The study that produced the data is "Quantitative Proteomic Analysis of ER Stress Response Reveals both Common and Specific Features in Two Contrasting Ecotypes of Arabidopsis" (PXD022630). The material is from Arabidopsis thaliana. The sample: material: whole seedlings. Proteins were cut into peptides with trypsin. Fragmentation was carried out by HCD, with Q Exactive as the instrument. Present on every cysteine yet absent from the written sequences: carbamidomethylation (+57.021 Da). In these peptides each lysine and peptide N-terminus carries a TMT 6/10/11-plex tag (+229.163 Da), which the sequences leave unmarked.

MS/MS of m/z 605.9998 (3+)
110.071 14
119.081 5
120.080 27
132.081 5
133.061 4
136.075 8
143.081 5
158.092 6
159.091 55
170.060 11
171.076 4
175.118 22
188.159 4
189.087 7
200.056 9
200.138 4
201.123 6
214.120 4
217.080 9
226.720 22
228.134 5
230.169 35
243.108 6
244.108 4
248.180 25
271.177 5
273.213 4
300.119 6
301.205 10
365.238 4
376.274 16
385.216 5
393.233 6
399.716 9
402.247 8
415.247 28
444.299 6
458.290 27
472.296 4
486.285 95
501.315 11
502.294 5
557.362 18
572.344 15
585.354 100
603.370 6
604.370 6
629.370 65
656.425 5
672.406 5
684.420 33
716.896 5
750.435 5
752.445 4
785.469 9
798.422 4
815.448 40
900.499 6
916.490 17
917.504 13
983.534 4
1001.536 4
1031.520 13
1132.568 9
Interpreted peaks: 175.118 is y1 +R | 402.247 is y3 +NL | 501.315 is y4 +V | 572.344 is y5 +A | 629.370 is y6 +G | 815.448 is y7 +W | 916.490 is y8 +T | 1031.520 is y9 +N(deam) | 1132.568 is y10 +T | 301.205 is b1 +A | 415.247 is b2 +N | 486.285 is b3 +A | 585.354 is b4 +V | 684.420 is b5 +V | 785.469 is b6 +T | 900.499 is b7 +N(deam) | 1001.536 is b8 +T | 158.092 is y1-NH3 | 271.177 is y2-NH3 | 385.216 is y3-NH3 | 798.422 is y7-NH3 | 399.716 is y7-NH3^2 | 983.534 is b8-H2O | 273.213 is a1 | 458.290 is a3 | 557.362 is a4 | 656.425 is a5 | 189.087 is int. TN(deam)-CO | 200.138 is int. NL-CO | 201.123 is int. VT | 214.120 is int. VN | 217.080 is int. TN(deam) | 228.134 is int. NL | 244.108 is int. WG | 159.091 is Imm-W | 230.169 is tag ion | 917.504 is y8 isotope
Match: ANAVVTN(deam)TWGAVNLR
Match probability: 0.99
PTMs: deamidation on N7
Elemental formula: C77[13C]4H131N22[15N]O24
Matched intensity: 76%
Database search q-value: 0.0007
Measured neutral mass: 1814.978 Da
Order taken from the database: N13-L14